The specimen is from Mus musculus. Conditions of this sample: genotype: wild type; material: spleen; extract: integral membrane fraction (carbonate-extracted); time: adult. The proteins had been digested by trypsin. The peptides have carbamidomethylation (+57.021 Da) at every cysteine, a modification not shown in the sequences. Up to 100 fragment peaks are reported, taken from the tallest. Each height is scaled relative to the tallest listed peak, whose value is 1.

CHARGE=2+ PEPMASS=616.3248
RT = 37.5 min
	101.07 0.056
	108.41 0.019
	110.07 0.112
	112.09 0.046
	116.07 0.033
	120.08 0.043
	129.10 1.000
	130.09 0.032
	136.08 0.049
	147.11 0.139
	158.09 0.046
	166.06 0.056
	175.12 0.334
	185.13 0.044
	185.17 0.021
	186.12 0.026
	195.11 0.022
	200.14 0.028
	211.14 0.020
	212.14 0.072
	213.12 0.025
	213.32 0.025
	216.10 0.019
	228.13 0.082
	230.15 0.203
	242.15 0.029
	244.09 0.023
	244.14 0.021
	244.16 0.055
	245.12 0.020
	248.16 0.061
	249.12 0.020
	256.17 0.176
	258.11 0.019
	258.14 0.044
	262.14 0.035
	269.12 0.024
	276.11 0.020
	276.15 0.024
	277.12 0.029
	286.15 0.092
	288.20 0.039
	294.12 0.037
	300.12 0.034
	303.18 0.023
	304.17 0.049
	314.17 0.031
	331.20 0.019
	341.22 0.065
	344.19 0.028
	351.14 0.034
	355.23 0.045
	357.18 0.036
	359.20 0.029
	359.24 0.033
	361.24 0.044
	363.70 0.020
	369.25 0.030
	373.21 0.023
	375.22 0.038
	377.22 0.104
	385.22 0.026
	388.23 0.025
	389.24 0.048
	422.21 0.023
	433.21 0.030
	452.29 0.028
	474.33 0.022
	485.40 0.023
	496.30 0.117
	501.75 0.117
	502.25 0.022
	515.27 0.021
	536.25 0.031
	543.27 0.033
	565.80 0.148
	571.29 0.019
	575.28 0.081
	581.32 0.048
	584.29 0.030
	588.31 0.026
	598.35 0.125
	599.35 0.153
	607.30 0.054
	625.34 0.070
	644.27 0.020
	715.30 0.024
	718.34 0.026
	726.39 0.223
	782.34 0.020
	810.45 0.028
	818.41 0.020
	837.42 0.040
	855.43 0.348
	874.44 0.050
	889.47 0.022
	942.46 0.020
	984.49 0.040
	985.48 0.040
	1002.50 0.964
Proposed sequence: TKFETEHALR
Match probability: 0.99
Modifications: none
Molecular formula: C54H86N16O17
Monoisotopic mass: 1230.6357 Da
Precursor mass error: -0.5 ppm
Bonds covered: 9 of 9
From protein: Keratin, type I cytoskeletal 19 (Krt19, P19001)
Location: 170-179
Measured neutral mass: 1230.635 Da
Assignments:
- y8, 1002.50
- y7, 855.43
- y1, 175.12
- y6, 726.39
- b2, 230.15
- y9^2, 565.80
- y8^2, 501.75
- y4, 496.30
- imm H, 110.07
- b3, 377.22
- b2-H2O, 212.14
- y5, 625.34
- b5, 607.30
- y5-H2O^2, 304.17
- y1-NH3, 158.09
- imm R-NH3, 112.09
- internal AL, 185.13
- imm F, 120.08
- y7-H2O, 837.42
- y8-H2O, 984.49
- y8-NH3, 985.48
- y2, 288.20
- y3, 359.24
- internal FE, 277.12
- b6-H2O, 718.34
- b2-NH3, 213.12
- y6^2, 363.70
- internal FE-CO, 249.12